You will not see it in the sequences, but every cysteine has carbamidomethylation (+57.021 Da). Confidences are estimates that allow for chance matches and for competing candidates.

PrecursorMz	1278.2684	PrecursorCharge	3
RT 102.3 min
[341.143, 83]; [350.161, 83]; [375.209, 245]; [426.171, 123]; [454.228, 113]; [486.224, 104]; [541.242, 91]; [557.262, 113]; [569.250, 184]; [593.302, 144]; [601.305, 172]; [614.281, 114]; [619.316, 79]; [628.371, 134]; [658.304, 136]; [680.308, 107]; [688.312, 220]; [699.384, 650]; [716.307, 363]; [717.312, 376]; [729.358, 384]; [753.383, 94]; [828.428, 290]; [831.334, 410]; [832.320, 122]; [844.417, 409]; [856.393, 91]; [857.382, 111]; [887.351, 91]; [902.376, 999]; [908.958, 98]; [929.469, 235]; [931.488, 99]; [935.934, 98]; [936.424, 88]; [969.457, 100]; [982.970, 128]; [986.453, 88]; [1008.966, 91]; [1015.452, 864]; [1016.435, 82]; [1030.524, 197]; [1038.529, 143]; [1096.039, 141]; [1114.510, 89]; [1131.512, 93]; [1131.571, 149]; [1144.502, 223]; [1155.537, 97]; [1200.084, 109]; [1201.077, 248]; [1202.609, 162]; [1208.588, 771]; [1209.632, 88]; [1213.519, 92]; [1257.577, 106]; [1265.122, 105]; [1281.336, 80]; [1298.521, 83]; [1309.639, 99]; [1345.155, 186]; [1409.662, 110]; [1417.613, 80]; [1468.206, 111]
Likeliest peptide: [Gln->pyro-Glu]-QFFYFDAIECLPEDVFQPPTEAVTTTENKGSLR
Match probability: 90%
Alternatives: none
Chemical formula: C174H254N40O56S; Calculated mass: 3831.7978 Da; Matched intensity: 39%; Observed mass: 3831.783 Da; Residues whose order the peaks leave open: Q1-Y4, P12-R33
Peaks accounted for:
[341.143, 83] ?; [350.161, 83] ?; [375.209, 245] ?; [426.171, 123] ?; [454.228, 113] ?; [486.224, 104] ?; [541.242, 91] a4; [557.262, 113] ?; [569.250, 184] b4; [593.302, 144] ?; [601.305, 172] ?; [614.281, 114] ?; [619.316, 79] ?; [628.371, 134] ?; [658.304, 136] ?; [680.308, 107] ?; [688.312, 220] a5; [699.384, 650] ?; [716.307, 363] b5; [717.312, 376] ?; [729.358, 384] ?; [753.383, 94] ?; [828.428, 290] ?; [831.334, 410] b6; [832.320, 122] ?; [844.417, 409] ?; [856.393, 91] ?; [857.382, 111] ?; [887.351, 91] ?; [902.376, 999] b7; [908.958, 98] ?; [929.469, 235] ?; [931.488, 99] ?; [935.934, 98] ?; [936.424, 88] ?; [969.457, 100] ?; [982.970, 128] ?; [986.453, 88] ?; [1008.966, 91] ?; [1015.452, 864] b8; [1016.435, 82] ?; [1030.524, 197] ?; [1038.529, 143] ?; [1096.039, 141] ?; [1114.510, 89] ?; [1131.512, 93] ?; [1131.571, 149] ?; [1144.502, 223] b9; [1155.537, 97] ?; [1200.084, 109] y22-NH3++; [1201.077, 248] ?; [1202.609, 162] ?; [1208.588, 771] y22++; [1209.632, 88] ?; [1213.519, 92] ?; [1257.577, 106] ?; [1265.122, 105] y23++; [1281.336, 80] ?; [1298.521, 83] ?; [1309.639, 99] ?; [1345.155, 186] y24++; [1409.662, 110] y25++; [1417.613, 80] b11; [1468.206, 111] ?

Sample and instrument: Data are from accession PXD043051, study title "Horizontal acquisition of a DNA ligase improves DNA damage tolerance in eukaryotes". The biological material was derived from Adineta vaga. Conditions of this sample: material: whole animal soluble protein extract. Protease for the digest: trypsin. The peptides were measured on timsTOF Pro.